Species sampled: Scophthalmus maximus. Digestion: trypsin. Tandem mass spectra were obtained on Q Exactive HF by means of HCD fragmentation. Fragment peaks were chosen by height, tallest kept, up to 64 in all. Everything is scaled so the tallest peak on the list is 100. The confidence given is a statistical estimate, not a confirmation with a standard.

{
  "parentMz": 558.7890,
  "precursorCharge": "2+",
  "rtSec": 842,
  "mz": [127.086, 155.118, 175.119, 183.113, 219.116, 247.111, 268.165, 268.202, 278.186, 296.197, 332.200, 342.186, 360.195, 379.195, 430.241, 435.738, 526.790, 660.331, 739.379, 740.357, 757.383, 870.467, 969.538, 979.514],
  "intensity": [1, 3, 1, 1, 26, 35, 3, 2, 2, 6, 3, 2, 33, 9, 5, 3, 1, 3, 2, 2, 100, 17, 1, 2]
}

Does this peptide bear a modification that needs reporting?
Reportable modification: yes; oxidation on M1.

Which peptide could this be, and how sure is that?
1. M(+15.99)VIPTESPAR (confidence 0.99)

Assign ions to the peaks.
175.119: y1 | 183.113: b2-CH4SO | 219.116: a2 | 247.111: b2 | 296.197: b3-CH4SO | 332.200: a3 | 342.186: b3-H2O | 360.195: b3 | 379.195: y7++ | 430.241: y4 | 435.738: y8++ | 526.790: parent-CH4SO++ | 660.331: y6 | 739.379: y7-H2O | 740.357: y7-NH3 | 757.383: y7 | 870.467: y8 | 969.538: y9

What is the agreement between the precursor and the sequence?
From the calculated m/z, 558.7895, an error of -0.9 ppm follows.